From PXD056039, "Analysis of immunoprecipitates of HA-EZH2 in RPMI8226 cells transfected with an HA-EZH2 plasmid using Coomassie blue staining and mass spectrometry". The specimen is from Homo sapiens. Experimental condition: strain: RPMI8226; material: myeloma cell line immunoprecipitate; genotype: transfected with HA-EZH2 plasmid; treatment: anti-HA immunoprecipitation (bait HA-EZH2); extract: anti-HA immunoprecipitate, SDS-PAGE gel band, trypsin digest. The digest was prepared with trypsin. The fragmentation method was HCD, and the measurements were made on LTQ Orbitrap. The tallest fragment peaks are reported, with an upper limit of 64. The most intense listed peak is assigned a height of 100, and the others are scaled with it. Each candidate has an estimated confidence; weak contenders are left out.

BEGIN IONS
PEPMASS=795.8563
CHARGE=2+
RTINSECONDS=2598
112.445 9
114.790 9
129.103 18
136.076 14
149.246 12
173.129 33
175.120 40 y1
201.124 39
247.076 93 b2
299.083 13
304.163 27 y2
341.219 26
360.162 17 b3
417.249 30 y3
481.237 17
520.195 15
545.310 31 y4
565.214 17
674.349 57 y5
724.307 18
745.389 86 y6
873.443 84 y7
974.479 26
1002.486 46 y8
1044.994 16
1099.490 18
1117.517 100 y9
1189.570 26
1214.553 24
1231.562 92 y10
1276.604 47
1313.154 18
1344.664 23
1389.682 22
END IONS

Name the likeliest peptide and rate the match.
  MDLNS[Formyl]EQAEQLER (high, 90%)

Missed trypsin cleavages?
It has none.